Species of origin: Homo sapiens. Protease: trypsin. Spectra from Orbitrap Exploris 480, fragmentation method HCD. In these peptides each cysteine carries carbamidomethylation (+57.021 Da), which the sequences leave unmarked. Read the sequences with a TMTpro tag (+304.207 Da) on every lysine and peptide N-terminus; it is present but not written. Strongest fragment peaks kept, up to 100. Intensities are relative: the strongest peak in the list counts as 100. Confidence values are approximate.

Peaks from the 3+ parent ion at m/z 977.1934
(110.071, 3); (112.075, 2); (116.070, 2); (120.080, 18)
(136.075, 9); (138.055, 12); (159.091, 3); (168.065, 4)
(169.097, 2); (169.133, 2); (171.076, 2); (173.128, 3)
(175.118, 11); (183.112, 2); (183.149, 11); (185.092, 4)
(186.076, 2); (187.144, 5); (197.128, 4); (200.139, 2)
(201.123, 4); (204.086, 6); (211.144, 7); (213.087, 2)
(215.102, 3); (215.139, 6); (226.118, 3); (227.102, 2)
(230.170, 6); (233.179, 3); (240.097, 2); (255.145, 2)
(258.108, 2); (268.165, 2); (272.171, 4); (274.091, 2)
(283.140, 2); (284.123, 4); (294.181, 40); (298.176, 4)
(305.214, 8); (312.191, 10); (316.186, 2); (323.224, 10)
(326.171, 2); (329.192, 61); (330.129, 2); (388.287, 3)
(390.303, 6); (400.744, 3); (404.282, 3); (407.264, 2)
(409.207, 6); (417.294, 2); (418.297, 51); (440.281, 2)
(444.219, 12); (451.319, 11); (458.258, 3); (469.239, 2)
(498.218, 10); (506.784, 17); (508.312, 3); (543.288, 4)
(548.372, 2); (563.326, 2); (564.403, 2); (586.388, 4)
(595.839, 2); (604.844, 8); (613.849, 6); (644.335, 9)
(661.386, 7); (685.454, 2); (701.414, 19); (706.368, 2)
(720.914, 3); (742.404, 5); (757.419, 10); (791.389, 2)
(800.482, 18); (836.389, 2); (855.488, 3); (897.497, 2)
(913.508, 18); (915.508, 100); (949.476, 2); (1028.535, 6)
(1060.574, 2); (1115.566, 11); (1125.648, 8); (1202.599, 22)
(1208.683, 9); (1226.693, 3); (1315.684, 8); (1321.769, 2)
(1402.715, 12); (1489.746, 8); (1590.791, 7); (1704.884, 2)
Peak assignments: 915.508 (b_6); 329.192 (y_3); 418.297 (b_1); 294.181 (int PLT-H2O); 1202.599 (y_12); 701.414 (b_4); 913.508 (y_9); 800.482 (b_5); 444.219 (y_4); 1402.715 (y_14); 1115.566 (y_11); 175.118 (y_1); 183.149 (int PL-CO); 498.218 (int PADVD); 312.191 (int PLT); 757.419 (y_7); 1208.683 (b_9-H2O); 644.335 (y_6); 1489.746 (y_15); 1315.684 (y_13); 305.214 (whole tag); 1125.648 (b_8); 211.144 (int PL); 1590.791 (y_16); 215.139 (int LT); 390.303 (a_1); 1028.535 (y_10); 187.144 (int LT-CO); 284.123 (int PAD); 543.288 (y_5); 298.176 (int TIT-H2O); 185.092 (int DP-CO); 586.388 (b_3); 272.171 (y_2); 197.128 (int LT-H2O); 201.123 (int SL); 215.102 (int DV); 1226.693 (b_9); 173.128 (int SL-CO); 316.186 (int TIT); 169.097 (int PA); 326.171 (int DPL); 183.112 (int SL-H2O); 897.497 (b_6-H2O); 1321.769 (b_10-H2O); 255.145 (y_2-NH3); 213.087 (int DP); 330.129 (int DVD)
Top candidate: IPADVDPLTITSSLSSDGVLTVN[Deamidated]GPR (0.99)
Modified residues: deamidation on N23
Elemental formula: C121[13C]7H214N30[15N]2O45
Monoisotopic mass: 2928.5616 Da
Share of listed intensity explained: 73%
Cleavages seen: 22 of 25
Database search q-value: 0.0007
From protein: Alpha-crystallin B chain (CRYAB, P02511)
Location: 124-149
Observed mass: 2928.558 Da
Order taken from the database: P2-A3, P7-L8, G18-V19